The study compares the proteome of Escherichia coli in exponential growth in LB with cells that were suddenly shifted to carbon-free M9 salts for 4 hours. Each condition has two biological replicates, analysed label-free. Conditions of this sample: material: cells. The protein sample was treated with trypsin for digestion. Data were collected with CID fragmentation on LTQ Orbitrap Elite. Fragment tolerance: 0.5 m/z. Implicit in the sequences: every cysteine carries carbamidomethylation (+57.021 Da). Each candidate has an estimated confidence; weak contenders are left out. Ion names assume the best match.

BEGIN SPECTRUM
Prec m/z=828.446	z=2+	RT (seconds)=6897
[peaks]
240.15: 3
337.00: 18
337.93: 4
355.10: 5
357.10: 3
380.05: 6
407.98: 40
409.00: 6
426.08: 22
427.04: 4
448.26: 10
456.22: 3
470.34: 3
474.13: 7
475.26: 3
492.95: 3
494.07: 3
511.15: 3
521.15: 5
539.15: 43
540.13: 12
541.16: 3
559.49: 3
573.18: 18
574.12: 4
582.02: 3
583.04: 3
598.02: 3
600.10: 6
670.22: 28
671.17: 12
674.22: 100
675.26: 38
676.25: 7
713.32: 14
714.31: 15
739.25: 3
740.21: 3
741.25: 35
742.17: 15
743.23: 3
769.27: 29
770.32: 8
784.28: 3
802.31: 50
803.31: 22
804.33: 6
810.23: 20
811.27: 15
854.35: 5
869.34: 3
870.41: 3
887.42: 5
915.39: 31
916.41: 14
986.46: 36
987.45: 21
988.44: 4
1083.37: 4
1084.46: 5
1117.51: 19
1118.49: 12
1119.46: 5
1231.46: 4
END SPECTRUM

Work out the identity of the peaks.
448.26 y4; 674.22 y6 +PE; 802.31 y7 +K; 915.39 y8 +L; 986.46 y9 +A; 1117.51 y10 +M; 355.10 b4; 426.08 b5 +A; 539.15 b6 +L; 670.22 b7 +M; 741.25 b8 +A; 854.35 b9 +L; 784.28 y7-H2O; 337.00 b4-H2O; 407.98 b5-H2O; 521.15 b6-H2O; 240.15 a3; 511.15 a6; 427.04 b5 iso1; 540.13 b6 iso1; 671.17 b7 iso1; 675.26 y6 iso1; 742.17 b8 iso1; 803.31 y7 iso1; 916.41 y8 iso1; 987.45 y9 iso1; 1118.49 y10 iso1

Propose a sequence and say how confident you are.
- (pyro)-QGVSALMALKPETATR, 99%

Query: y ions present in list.
y4, y6, y7, y8, y9 and y10.

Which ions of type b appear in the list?
b4, b5, b6, b7, b8 and b9.

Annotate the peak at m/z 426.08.
It is b5 at m/z 426.08: the first 5 residues (QGVSA), charge 1+.